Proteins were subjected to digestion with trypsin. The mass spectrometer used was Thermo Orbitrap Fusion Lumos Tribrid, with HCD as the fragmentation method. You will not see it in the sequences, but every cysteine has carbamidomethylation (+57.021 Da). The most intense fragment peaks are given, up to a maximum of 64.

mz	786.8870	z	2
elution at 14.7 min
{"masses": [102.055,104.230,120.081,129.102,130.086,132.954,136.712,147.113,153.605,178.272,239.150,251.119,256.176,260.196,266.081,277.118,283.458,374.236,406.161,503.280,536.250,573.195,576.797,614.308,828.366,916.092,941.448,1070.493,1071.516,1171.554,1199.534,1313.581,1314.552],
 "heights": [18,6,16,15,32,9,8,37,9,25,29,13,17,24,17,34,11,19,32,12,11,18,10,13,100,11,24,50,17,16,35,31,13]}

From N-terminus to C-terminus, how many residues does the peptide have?
13 residues.

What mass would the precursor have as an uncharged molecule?
1571.759 Da, found by subtracting 1.00728 from the m/z and multiplying the difference by 2.

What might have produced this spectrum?
VRPCEADLEENIK
ID confidence: near certain
Not ruled out: none close

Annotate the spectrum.
102.055 → imm. E
129.102 → y1-H2O
130.086 → y1-NH3
147.113 → y1
239.150 → b2-NH3
256.176 → b2
260.196 → y2
374.236 → y3
503.280 → y4
573.195 → int. PCEAD
614.308 → y5-H2O
828.366 → b7
941.448 → b8
1070.493 → b9
1199.534 → b10
1313.581 → b11

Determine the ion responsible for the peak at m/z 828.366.
That's b7 at m/z 828.366, in other words the first 7 residues (VRPCEAD), charge 1+.

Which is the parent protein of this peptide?
CCN family member 2 (CCN2, P29279), residues 239 to 251.

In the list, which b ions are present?
b2, b7, b8, b9, b10 and b11.